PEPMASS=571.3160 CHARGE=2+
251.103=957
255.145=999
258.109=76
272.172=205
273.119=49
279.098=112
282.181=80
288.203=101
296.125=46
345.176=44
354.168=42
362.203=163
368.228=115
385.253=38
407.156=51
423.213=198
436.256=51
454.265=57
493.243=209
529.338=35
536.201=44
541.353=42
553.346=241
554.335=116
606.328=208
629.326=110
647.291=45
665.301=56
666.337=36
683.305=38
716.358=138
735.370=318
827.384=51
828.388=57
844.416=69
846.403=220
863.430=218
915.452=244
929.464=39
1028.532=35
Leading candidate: LLAQSPEDLR
Conf.: fairly confident
Formula: C49H84N14O17; Calculated monoisotopic mass: 1140.6139 Da; Order not fixed by the main ion series: P6-D8, L9-R10
Assignments: y2+ (288.203) | y5+ (629.326) | y6+ (716.358) | y7-NH3+ (827.384) | y7+ (844.416) | y8+ (915.452) | y9+ (1028.532)
Probable second peptide in the scan: DYQELMNTK, charge 2, m/z 571.26; its peaks: b2+ (279.098) | y3+ (362.203) | b3+ (407.156) | y4+ (493.243) | b4+ (536.201) | y5+ (606.328) | y6+ (735.370) | y7+ (863.430)

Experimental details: The sample was taken from Myxococcus xanthus. The sample: material: cells; treatment: biotin 100 µM and cephalexin 35 µg/ml; time: 4 h; medium: 1% CTT liquid medium; extract: streptavidin enrichment of biotinylated proteins, on-bead tryptic digest. Digestion enzyme: trypsin. The mass spectrometer used was Orbitrap Exploris 480, with HCD as the fragmentation method.